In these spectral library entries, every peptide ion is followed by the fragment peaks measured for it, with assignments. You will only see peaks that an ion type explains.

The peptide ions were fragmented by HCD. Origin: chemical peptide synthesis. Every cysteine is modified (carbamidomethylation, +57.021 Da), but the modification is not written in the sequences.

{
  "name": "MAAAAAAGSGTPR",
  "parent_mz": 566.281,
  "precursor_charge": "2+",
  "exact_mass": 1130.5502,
  "moz": [175.090, 203.084, 214.118, 272.171, 274.121, 285.155, 317.164, 345.158, 356.192, 373.218, 388.201, 394.206, 416.195, 430.240, 459.237, 465.242, 487.232, 500.761, 517.272, 530.276, 557.276, 558.269, 574.293, 615.291, 645.330, 684.315, 702.321, 716.367, 787.404, 842.380, 858.441, 860.391, 929.478, 1000.519],
  "h": [114, 243, 57, 241, 408, 157, 90, 388, 134, 91, 123, 43, 469, 191, 69, 184, 463, 35, 189, 60, 309, 399, 999, 89, 864, 31, 74, 920, 676, 31, 312, 109, 277, 66],
  "annotation": ["a2", "b2", "int. AAA", "y2", "b3", "int. AAAA", "a4", "b4", "y3-NH3", "y3", "a5", "y9²⁺", "b5", "y4", "a6", "y11²⁺", "b6", "y12²⁺", "y5", "a7", "precursor-H2O²⁺", "b7", "y6", "b8", "y7", "b9-H2O", "b9", "y8", "y9", "b11-H2O", "y10", "b11", "y11", "y12"]
}
Probability: 99%